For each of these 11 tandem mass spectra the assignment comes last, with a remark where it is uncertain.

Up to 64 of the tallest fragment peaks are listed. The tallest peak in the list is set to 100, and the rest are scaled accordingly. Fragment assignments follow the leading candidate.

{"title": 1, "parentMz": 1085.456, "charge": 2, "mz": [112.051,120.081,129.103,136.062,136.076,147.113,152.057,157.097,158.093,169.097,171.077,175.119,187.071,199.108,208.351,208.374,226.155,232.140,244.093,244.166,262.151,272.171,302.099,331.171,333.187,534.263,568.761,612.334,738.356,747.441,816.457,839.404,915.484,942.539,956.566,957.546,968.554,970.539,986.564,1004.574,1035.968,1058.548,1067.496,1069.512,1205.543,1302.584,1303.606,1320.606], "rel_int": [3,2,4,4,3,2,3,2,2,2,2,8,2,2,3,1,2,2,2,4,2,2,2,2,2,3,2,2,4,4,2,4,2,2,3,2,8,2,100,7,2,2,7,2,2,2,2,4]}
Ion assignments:
y1 175.119
y10 1067.496
a2 129.103
y7 738.356
y8 839.404
y13-H3PO4 1320.606
immonium Y 136.076
y5 534.263
internal GGE 244.093
y2 232.140
y11-H3PO4++ 568.761
b2 157.097
parent-H3PO4++ 1035.968
y1-NH3 158.093
y3 333.187
immonium F 120.081
Ranked matches:
  GVSTGGEYPSS(+79.97)PMTGFSNTGR with an M+1 precursor, probability 85%

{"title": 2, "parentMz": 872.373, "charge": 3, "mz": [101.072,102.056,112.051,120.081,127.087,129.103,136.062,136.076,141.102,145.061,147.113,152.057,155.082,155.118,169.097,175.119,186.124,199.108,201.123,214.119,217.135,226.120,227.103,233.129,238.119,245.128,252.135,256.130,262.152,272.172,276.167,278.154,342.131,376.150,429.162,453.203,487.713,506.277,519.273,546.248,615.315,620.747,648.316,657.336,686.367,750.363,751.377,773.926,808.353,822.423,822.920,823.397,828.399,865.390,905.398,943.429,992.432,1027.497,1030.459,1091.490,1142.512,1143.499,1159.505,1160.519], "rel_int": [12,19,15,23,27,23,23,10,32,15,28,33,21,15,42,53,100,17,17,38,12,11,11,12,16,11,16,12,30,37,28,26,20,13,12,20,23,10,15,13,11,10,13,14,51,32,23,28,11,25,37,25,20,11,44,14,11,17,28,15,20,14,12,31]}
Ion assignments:
y1 175.119
y7 905.398
y10 1160.519
y8-H2O++ 487.713
y7++ 453.203
y10-H2O 1142.512
immonium E 102.056
b2 145.061
y4 519.273
y10-NH3 1143.499
y5 648.316
immonium Q 101.072
y6 808.353
y16-H2O++ 865.390
y8 992.432
Ranked matches:
  SGINT(+79.97)PDTDSLSGQPASPC(+57.02)EAC(+57.02)LR with an M+2 precursor, probability 35%
  SGINTPDTDS(+79.97)LSGQPASPC(+57.02)EAC(+57.02)LR with an M+2 precursor, probability 20%
  SGINTPDTDSLS(+79.97)GQPASPC(+57.02)EAC(+57.02)LR with an M+2 precursor, probability 20%

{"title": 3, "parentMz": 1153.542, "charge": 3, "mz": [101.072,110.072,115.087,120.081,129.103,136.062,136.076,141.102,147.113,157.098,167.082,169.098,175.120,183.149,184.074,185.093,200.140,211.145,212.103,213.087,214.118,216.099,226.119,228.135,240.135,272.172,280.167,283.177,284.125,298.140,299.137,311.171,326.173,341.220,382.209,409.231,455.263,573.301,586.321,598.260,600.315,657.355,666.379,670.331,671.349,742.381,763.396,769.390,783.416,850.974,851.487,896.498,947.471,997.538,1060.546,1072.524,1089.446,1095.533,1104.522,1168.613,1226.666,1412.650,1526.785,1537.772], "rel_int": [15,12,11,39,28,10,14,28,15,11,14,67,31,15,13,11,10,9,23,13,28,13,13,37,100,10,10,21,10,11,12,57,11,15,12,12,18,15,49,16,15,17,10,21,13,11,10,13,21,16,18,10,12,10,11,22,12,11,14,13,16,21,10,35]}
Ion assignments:
immonium F 120.081
y15 1537.772
y1 175.120
y6 670.331
y7 783.416
b5-H3PO4 598.260
immonium Q 101.072
y15++ 769.390
y11 1168.613
immonium H 110.072
b10-H2O 1089.446
y3 409.231
y8 896.498
y9 997.538
Ranked matches:
  ERQDS(+79.97)PIGGSPNPSSALFPSNAGNTILSSSPHR with an M+1 precursor, probability 75%
  ERQDSPIGGS(+79.97)PNPSSALFPSNAGNTILSSSPHR with an M+1 precursor, probability 10%

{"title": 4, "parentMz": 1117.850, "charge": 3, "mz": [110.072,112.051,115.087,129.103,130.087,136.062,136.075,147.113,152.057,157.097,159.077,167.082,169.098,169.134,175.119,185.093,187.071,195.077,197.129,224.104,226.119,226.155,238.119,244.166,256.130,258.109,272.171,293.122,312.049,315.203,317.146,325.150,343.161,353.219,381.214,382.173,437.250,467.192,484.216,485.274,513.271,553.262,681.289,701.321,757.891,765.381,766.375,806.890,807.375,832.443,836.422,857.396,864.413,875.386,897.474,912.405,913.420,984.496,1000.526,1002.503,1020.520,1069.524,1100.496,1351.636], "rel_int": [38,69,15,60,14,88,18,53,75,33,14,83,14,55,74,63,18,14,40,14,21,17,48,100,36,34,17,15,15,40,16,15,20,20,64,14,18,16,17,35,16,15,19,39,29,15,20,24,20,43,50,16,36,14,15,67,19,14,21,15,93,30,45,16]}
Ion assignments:
y2 244.166
y10 1020.520
y1-H2O 129.103
y1 147.113
y8 832.443
y16-H3PO4++ 757.891
y2-H2O 226.155
y10-H2O 1002.503
y1-NH3 130.087
b9 875.386
Ranked matches:
  LSSAAGEMQPN(+0.98)GSGAPSPVPSAS(+79.97)GLSTPTSTTTPK, probability 30%
  LSSAAGEMQPNGSGAPSPVPSAS(+79.97)GLSTPTSTTTPK with an M+1 precursor, probability 10%
  LSSAAGEMQPNGSGAPSPVPS(+79.97)ASGLSTPTSTTTPK with an M+1 precursor, probability 5%

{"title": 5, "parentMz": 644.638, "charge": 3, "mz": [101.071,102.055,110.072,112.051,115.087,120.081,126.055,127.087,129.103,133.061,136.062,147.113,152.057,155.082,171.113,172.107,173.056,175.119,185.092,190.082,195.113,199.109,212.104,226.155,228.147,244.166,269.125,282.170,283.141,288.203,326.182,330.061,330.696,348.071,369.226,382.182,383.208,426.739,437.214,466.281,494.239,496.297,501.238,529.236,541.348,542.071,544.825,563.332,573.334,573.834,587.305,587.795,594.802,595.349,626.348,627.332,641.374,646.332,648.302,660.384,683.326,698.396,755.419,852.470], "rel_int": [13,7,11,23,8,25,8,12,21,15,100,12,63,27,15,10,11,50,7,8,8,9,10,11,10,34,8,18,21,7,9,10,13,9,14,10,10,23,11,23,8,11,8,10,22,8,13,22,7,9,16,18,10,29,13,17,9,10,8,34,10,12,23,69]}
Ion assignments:
y8 852.470
y1 175.119
a3 244.166
y8++ 426.739
y7 755.419
internal PGQ 283.141
immonium Q 101.071
y6 698.396
internal PGPGQ 437.214
internal GPG 212.104
y5 641.374
internal PGQPGG 494.239
y2 288.203
Ranked matches:
  ASLS(+79.97)M(+15.99)GPGPGQPGGPQQIR with an M+1 precursor, probability 50%
  AS(+79.97)LSM(+15.99)GPGPGQPGGPQQIR with an M+1 precursor, probability 30%

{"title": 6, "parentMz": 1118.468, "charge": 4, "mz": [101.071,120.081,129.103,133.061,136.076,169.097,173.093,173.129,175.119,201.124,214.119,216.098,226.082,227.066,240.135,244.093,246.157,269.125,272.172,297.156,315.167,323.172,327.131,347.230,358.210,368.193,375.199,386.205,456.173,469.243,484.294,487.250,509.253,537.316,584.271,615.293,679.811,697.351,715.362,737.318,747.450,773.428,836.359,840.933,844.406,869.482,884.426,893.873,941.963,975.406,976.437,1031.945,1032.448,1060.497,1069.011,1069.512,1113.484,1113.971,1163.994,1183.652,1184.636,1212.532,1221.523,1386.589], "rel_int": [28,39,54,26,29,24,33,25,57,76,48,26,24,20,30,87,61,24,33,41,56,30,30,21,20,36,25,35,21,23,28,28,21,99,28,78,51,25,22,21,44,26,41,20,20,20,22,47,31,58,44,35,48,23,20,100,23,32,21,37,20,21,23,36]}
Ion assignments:
internal DQ 244.093
y10++ 615.293
internal VT 201.124
y2 246.157
y16-H3PO4++ 975.406
y1 175.119
b4 315.167
y11++ 679.811
b3 214.119
y17-H3PO4++ isotope 1032.448
y15-H3PO4++ 893.873
y14-H3PO4++ 836.359
b4-H2O 297.156
b5-H2O 368.193
y17-H3PO4++ 1031.945
b5 386.205
internal TA 173.093
parent-NH3++++ 1113.971
immonium Y 136.076
b6 487.250
immonium Q 101.071
b7-H2O 584.271
internal NT 216.098
y6 773.428
internal VT-CO 173.129
y3 375.199
b8-H2O 697.351
b6-H2O 469.243
y18-H3PO4++ 1113.484
b8 715.362
y19-H3PO4++ 1163.994
y8++ 509.253
b9 844.406
a5 358.210
Ranked matches:
  GGVTATDIEDQTVDQASNENTYLYDS(+79.97)EDEPDEDRLEEAR with an M+1 precursor, probability 99%

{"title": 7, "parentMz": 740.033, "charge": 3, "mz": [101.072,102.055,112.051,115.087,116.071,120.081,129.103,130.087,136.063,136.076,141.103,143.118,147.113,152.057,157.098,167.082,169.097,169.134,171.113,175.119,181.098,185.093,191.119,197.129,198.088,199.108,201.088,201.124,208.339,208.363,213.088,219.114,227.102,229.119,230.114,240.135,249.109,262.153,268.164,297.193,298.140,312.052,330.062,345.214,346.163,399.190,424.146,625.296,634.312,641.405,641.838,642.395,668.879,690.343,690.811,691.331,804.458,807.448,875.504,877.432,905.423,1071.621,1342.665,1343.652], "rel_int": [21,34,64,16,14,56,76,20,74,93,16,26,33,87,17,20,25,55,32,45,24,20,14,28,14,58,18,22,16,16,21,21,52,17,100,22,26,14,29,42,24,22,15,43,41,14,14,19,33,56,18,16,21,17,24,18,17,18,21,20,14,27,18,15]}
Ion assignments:
immonium Y 136.076
y1-H2O 129.103
y6 641.405
y3 345.214
internal PAK 297.193
immonium E 102.055
y1 147.113
b2 171.113
internal PVA 268.164
y10 1071.621
a2 143.118
internal AEP 298.140
b3-H3PO4 240.135
y8 875.504
y1-NH3 130.087
y7 804.458
y2-NH3++ 116.071
internal EPTA 399.190
Ranked matches:
  AVS(+79.97)PSPEPTAEPVAYPAKPTK with an M+1 precursor, probability 65%
  AVSPS(+79.97)PEPTAEPVAYPAKPTK with an M+1 precursor, probability 15%
  AVSPSPEPT(+79.97)AEPVAYPAKPTK with an M+1 precursor, probability 10%

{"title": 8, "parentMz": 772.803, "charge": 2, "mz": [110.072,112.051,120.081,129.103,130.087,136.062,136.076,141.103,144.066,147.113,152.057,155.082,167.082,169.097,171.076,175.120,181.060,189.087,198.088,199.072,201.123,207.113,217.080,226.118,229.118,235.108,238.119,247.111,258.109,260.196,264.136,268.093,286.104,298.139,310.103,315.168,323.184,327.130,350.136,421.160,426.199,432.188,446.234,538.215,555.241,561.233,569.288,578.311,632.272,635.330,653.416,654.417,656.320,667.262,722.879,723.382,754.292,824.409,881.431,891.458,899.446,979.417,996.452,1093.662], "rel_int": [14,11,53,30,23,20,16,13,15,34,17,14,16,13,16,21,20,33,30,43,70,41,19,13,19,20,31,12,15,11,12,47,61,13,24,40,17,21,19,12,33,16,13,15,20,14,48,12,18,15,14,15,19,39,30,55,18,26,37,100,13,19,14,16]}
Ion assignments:
b3-H2O 286.104
immonium F 120.081
y5-H3PO4 569.288
b2-H2O 199.072
y5 667.262
y9-H3PO4 881.431
a2 189.087
y8-H3PO4 824.409
y9 979.417
y6-H3PO4 656.320
b2 217.080
internal SFD 350.136
y6 754.292
y10-H3PO4 996.452
internal GPA 226.118
y2 247.111
internal PRS(+79.97) 421.160
Ranked matches:
  DTSFDGPASPRS(+79.97)PM, probability 99%

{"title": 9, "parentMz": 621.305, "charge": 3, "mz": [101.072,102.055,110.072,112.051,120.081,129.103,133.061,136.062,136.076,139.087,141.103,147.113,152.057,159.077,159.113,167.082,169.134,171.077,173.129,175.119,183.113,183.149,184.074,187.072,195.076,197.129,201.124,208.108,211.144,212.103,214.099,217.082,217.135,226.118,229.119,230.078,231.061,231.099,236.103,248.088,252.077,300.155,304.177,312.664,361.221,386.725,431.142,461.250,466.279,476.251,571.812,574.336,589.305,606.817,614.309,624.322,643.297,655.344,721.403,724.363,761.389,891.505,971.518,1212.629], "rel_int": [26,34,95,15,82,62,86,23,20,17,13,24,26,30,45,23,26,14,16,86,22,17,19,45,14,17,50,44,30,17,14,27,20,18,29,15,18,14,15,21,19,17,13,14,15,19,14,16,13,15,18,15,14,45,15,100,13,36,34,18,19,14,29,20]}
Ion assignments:
immonium H 110.072
y1 175.119
immonium E 102.055
y7 761.389
b2-H3PO4 197.129
Ranked matches:
  T(+79.97)LGTPEKHRVSSESPR with an M+1 precursor, probability 15%
  TLGT(+79.97)PEKHRVSSESPR with an M+1 precursor, probability 10%

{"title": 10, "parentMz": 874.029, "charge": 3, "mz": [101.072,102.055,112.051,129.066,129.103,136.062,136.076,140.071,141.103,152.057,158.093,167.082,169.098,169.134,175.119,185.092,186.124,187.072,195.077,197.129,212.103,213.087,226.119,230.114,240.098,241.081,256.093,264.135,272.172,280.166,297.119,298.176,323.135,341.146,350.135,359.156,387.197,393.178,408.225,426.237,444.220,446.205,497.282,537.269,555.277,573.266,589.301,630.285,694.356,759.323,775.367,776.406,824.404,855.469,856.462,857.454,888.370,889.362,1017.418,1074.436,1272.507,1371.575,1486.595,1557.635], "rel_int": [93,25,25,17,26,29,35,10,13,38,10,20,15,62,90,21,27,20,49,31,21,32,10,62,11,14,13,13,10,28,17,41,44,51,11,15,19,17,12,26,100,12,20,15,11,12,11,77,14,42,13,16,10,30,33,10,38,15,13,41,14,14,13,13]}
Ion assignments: -
Ranked matches: no reliable match

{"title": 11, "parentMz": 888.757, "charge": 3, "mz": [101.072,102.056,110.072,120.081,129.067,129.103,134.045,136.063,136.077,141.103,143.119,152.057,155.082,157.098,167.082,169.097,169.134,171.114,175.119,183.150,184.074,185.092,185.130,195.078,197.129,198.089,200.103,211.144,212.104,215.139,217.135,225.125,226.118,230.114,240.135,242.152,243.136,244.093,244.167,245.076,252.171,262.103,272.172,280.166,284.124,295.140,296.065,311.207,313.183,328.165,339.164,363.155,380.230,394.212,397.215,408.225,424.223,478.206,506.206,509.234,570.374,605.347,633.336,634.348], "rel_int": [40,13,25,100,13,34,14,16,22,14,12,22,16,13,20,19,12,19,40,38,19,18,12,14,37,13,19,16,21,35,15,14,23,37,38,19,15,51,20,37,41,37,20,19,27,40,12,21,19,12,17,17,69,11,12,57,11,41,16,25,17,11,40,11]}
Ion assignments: -
Ranked matches: no reliable match

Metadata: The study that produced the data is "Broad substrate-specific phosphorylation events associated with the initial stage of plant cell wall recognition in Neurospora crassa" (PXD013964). Source organism: Neurospora crassa. Digest: trypsin. Measurements were performed with Q Exactive as the instrument.